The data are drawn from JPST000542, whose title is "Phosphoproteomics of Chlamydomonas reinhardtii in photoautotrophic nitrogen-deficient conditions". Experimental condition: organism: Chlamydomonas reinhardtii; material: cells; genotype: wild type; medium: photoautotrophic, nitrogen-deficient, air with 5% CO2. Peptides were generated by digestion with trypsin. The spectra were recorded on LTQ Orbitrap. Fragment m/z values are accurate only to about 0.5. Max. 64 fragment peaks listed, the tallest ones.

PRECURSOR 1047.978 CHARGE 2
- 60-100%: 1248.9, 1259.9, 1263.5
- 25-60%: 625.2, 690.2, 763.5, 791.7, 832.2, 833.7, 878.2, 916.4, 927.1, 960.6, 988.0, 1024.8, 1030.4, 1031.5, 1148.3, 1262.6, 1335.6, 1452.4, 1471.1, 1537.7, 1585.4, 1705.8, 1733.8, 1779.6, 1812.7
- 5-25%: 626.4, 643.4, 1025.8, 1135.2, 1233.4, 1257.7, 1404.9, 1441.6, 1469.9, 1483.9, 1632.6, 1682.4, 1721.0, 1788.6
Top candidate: (-17.03)-QFS(+79.97)AEPLDALGAAAGGISSGGR
Conf.: very likely
Mods: cyclisation to pyroglutamate on the N-terminus and phosphorylation on S3
Theoretical neutral mass: 2093.9419 Da
Cleavages seen: 6 of 21
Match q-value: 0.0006
Order not shown by the fragments: Q1-E5, P6-L7, D8-L10, G11-A12, G15-I17, S18-R22
Peaks accounted for: {"690.2": "y8", "832.2": "y10", "960.6": "y12", "1259.9": "y15", "1469.9": "y17", "1135.2": "b10", "1263.5": "b12", "1632.6": "b17", "625.2": "b6-H3PO4", "1788.6": "b19-H2O"}